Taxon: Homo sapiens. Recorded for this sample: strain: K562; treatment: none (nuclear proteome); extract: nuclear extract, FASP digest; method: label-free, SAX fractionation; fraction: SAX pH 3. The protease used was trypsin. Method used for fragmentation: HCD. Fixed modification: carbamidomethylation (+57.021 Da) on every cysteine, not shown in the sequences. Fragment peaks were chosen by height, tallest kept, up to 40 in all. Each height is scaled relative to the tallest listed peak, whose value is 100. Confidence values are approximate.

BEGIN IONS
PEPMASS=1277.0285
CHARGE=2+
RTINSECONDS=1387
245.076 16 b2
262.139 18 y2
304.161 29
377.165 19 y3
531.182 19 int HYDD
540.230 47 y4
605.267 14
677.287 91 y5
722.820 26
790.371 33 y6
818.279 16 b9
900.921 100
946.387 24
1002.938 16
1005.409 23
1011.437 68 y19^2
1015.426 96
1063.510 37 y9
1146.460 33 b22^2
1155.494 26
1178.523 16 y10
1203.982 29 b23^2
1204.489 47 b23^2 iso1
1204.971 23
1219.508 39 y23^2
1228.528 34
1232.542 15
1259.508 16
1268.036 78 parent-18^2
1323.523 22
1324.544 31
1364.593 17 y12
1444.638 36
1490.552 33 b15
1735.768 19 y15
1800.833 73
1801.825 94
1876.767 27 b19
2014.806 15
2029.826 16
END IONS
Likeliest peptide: DEATDGGGDNKEGEDSSVIHYDDK - secure
Mods: none; Elemental formula: C102H153N29O48; Monoisotopic mass: 2552.0423 Da; Error: +0.1 ppm; From protein: Chromodomain-helicase-DNA-binding protein 4 (CHD4, Q14839); Protein's organism: Homo sapiens; Order not fixed by the main ion series: A3-D5, G6-D9, N10-E12, G13-E14, S16-V18